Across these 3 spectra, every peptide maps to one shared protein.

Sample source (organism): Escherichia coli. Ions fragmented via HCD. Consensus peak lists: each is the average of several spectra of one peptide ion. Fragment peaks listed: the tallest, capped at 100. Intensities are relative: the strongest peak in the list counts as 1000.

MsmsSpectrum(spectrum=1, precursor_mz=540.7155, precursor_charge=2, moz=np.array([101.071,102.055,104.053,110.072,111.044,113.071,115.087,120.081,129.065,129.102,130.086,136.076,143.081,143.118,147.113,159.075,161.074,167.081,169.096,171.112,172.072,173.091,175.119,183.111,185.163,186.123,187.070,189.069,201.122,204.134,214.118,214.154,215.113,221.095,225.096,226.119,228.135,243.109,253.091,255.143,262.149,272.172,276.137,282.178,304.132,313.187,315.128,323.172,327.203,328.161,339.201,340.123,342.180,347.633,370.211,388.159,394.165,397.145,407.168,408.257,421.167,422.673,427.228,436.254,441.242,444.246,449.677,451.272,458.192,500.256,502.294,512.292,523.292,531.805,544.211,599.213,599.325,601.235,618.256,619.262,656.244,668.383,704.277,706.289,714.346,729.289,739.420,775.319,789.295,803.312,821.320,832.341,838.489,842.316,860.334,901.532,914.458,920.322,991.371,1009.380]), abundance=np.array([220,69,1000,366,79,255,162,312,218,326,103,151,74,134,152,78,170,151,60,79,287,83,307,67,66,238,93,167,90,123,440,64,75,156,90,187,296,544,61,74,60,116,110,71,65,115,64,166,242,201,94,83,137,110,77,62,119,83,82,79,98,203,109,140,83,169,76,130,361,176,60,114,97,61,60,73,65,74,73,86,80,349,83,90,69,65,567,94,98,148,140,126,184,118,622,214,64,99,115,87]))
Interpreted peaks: 101.071: a(2) | 104.053: immonium M | 110.072: immonium H | 120.081: immonium F | 129.065: b(2) | 221.095: y(2) | 340.123: internal DSH | 397.145: internal DSHG | 407.168: y(4)-H2O | 599.213: b(6) | 619.262: y(6) | 656.244: b(7) | 706.289: y(7) | 775.319: a(8) | 803.312: b(8) | 821.320: y(8) | 832.341: a(9) | 842.316: b(9)-H2O | 860.334: b(9) | 991.371: b(10) | 1009.380: y(10)
Top hit: AGMDSHGFGMA
Confidence: 0.99
Also possible: none

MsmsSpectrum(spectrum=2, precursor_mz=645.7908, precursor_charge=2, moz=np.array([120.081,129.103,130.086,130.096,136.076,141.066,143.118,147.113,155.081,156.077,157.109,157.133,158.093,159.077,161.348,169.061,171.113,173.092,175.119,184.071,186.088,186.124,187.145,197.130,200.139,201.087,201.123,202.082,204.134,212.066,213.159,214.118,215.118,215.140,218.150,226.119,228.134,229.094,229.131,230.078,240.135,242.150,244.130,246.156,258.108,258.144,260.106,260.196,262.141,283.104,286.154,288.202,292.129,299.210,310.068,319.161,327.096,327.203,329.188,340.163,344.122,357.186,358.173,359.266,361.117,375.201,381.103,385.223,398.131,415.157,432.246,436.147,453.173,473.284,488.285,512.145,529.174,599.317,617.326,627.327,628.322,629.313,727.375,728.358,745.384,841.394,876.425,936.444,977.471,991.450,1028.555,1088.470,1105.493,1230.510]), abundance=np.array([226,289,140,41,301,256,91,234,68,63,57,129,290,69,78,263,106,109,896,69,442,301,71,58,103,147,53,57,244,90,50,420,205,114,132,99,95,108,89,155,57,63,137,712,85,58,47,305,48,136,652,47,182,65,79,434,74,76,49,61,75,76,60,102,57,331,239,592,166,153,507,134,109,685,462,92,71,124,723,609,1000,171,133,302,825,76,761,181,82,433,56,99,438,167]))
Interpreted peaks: 157.109: y(1)-H2O | 158.093: a(2) | 169.061: b(2)-NH3 | 175.119: y(1) | 186.088: b(2) | 229.131: y(2)-NH3 | 246.156: y(2) | 283.104: b(3)-NH3 | 344.122: internal NND | 357.186: y(3)-H2O | 358.173: y(3)-NH3 | 361.117: internal NDM | 375.201: y(3) | 398.131: b(4)-NH3 | 415.157: b(4) | 488.285: y(4) | 529.174: b(5)-NH3 | 599.317: y(5)-H2O | 617.326: y(5) | 727.375: y(6)-H2O | 728.358: y(6)-NH3 | 745.384: y(6) | 876.425: y(7) | 991.450: y(8) | 1088.470: y(9)-NH3 | 1105.493: y(9)
Top hit: ANNDMQELEAR
Confidence: 0.99
Also possible: none

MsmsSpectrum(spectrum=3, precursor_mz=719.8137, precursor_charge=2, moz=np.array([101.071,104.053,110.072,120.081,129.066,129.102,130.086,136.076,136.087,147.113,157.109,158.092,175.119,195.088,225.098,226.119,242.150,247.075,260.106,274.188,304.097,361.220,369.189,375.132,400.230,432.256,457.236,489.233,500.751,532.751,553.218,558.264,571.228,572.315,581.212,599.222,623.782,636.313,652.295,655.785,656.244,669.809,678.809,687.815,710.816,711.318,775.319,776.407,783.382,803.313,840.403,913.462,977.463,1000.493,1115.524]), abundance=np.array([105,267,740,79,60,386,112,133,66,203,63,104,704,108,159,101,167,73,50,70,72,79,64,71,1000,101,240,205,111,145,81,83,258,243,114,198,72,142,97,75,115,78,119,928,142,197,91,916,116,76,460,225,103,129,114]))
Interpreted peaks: 101.071: a(2) | 104.053: immonium M | 110.072: immonium H | 120.081: immonium F | 129.066: b(2) | 157.109: y(1)-H2O | 158.092: y(1)-NH3 | 175.119: y(1) | 195.088: internal HG | 225.098: internal SH | 247.075: internal MD | 260.106: b(3) | 274.188: y(2) | 304.097: internal GMD | 361.220: y(3) | 375.132: b(4) | 432.256: y(4) | 457.236: y(9)-CH4SO++ | 489.233: y(9)++ | 500.751: y(10)-CH4SO++ | 532.751: y(10)++ | 571.228: a(6) | 572.315: y(6)-CH4SO | 581.212: b(6)-H2O | 599.222: b(6) | 623.782: y(12)-CH4SO++ | 636.313: y(6) | 655.785: y(12)++ | 656.244: b(7) | 687.815: parent-CH4SO++ | 775.319: a(8) | 776.407: y(8)-CH4SO | 783.382: y(7) | 803.313: b(8) | 840.403: y(8) | 913.462: y(9)-CH4SO | 977.463: y(9) | 1000.493: y(10)-CH4SO | 1115.524: y(11)-CH4SO
Top hit: AGMDSHGFGM(+15.99)ASVR
Confidence: 0.99
Also possible: none

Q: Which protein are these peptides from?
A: 2-amino-3-ketobutyrate coenzyme A ligase (kbl, P0AB77).

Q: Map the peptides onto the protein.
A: AGMDSHGFGMA (67-77), AGMDSHGFGMASVR (67-80), ANNDMQELEAR (154-164).

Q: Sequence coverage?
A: Residues covered: 25; residues in the protein: 398; coverage: 6%.